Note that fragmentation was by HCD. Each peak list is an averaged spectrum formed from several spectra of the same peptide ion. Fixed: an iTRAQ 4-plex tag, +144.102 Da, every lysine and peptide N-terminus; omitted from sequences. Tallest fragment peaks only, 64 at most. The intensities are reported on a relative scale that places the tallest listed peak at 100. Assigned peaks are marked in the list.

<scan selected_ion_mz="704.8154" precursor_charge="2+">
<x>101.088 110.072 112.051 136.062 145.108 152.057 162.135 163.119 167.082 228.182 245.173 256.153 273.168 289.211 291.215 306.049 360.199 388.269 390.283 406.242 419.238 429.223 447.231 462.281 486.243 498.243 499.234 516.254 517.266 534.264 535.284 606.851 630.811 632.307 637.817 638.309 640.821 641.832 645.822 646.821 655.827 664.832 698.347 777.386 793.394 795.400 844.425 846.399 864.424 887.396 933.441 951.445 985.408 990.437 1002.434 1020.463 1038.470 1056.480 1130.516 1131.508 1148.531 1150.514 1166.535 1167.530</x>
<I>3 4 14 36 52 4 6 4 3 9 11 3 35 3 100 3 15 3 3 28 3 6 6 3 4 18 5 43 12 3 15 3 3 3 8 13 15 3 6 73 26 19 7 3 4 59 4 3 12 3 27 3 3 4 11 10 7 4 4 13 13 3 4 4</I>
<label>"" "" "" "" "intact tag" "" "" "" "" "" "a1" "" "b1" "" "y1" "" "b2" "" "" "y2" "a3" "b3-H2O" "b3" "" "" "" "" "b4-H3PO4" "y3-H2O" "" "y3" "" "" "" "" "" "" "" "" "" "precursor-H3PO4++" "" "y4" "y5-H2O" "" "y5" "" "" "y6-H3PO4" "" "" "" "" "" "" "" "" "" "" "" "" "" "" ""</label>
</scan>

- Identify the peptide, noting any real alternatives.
  QSSS[Phospho]PYEDK
Est. probability: 98%

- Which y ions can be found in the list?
  y1, y2, y3, y4 and y5.